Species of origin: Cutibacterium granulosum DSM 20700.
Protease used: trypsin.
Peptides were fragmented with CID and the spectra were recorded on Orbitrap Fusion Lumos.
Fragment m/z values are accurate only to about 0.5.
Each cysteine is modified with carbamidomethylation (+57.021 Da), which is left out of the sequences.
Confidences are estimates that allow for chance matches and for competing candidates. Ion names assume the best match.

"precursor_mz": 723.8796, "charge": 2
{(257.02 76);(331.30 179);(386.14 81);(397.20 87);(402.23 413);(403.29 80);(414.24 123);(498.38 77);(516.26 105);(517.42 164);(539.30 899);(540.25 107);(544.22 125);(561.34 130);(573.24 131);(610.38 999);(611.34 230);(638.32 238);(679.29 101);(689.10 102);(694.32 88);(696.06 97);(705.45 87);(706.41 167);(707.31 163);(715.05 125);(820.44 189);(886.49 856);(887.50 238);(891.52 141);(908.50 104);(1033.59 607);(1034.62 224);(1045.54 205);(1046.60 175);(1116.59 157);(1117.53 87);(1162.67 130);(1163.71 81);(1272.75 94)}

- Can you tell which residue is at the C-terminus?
  R = arginine.

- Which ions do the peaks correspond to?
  {"331.30": "y3", "402.23": "y4", "539.30": "y5", "610.38": "y6", "886.49": "y8", "1033.59": "y9", "517.42": "y9++", "1162.67": "y10", "638.32": "y11++", "414.24": "b4", "561.34": "b5", "908.50": "b8", "1045.54": "b9", "1116.59": "b10", "1272.75": "b12", "705.45": "y7-H2O", "397.20": "b4-NH3", "544.22": "b5-NH3", "820.44": "b7-NH3", "891.52": "b8-NH3", "386.14": "a4", "706.41": "b6-H2O or y7-NH3", "715.05": "prec-H2O++", "403.29": "y4 13C", "540.25": "y5 13C", "611.34": "y6 13C", "887.50": "y8 13C", "1034.62": "y9 13C", "1117.53": "b10 13C", "1163.71": "y10 13C"}

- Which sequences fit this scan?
  #1 GNLEFYLAHAGVR (prob. 99%)

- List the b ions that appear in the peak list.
  b4, b5, b8, b9, b10 and b12.

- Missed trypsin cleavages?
  None were missed.